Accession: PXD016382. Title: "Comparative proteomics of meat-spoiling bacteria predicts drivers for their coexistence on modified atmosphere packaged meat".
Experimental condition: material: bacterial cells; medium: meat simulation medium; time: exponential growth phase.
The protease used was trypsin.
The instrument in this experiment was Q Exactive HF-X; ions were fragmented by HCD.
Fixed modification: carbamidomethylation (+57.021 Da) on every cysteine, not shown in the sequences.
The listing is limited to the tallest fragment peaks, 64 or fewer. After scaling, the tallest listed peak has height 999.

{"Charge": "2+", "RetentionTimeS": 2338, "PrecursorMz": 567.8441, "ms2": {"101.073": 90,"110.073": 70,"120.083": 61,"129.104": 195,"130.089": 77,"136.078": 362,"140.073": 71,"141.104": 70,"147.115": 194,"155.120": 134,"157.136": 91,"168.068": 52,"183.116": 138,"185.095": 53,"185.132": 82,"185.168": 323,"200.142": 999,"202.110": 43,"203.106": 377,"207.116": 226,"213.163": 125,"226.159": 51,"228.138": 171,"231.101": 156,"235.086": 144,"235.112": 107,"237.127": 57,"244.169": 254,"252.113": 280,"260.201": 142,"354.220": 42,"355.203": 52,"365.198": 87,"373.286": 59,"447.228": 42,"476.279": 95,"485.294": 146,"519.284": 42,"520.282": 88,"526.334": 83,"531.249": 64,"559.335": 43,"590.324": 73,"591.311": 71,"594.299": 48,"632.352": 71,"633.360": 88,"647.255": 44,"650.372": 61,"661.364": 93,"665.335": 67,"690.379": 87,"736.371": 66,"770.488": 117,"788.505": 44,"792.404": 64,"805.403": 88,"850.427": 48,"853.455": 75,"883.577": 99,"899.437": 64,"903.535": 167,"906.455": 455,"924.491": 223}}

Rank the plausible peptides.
{"NHLTALIQPK": 0.99}

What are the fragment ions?
b2 252.113
y2 244.169
y1-H2O 129.104
y1 147.115
b2-NH3 235.086
y7 770.488
y8 883.577
Q immonium 101.073
b3 365.198
y1-NH3 130.089
H immonium 110.073
b6 650.372
y3-NH3 355.203
y2-H2O 226.159
precursor-NH3 2+ 559.335
y3-H2O 354.220
Probable co-eluting peptide: NITDVDSEIK/2 at m/z 567.30, with b2 228.138, y2 260.201, y4 476.279, y5 591.311, y6 690.379, y7 805.403, y8 906.455